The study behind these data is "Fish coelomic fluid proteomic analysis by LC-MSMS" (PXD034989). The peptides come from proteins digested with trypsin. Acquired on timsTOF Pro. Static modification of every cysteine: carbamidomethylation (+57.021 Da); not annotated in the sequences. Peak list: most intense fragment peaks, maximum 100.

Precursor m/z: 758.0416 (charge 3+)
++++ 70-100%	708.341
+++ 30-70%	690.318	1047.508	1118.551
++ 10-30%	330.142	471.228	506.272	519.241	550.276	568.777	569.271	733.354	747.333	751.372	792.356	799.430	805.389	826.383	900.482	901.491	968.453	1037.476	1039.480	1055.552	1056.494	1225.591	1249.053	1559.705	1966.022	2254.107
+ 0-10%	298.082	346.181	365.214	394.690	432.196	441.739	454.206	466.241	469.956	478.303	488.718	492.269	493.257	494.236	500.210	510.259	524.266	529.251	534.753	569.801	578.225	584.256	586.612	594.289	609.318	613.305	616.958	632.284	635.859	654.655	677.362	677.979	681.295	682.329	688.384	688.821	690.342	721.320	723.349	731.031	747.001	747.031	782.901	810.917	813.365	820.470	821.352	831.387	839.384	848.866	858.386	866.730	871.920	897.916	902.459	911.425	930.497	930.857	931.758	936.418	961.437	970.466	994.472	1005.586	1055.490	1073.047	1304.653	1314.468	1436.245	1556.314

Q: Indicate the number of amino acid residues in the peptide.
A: Peptide length = 20 residues.

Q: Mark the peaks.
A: y3 at 365.214 | b7-17(2+) at 394.690 | y8-18(2+) at 441.739 | HLTN internal at 466.241 | y4 at 478.303 | b4 at 493.257 | b9-18(2+) at 519.241 | y9(2+) at 524.266 | b10-18(2+) at 568.777 | b10-17(2+) at 569.271 | b5 at 594.289 | y11(2+) at 609.318 | b11(2+) at 613.305 | b6-18 at 690.342 | b6 at 708.341 | y14(2+) at 782.901 | y7 at 799.430 | b7 at 805.389 | y15-17(2+) at 831.387 | b16(2+) at 897.916 | y8 at 900.482 | b8 at 968.453 | b9-18 at 1037.476 | y9 at 1047.508 | b9 at 1055.490 | y10 at 1118.551 | b11 at 1225.591 | y12 at 1304.653

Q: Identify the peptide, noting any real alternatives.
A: NQHLTNPYSVAM(ox)TSYALAFK
Probability correct: 99%

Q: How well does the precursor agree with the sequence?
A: A theoretical m/z of 758.0404 puts the error at +1.6 ppm.

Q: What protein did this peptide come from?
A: Complement C3 isoform X1 (LOC106564830, A0A1S3L7F1, Salmo salar), residues 1171 to 1190.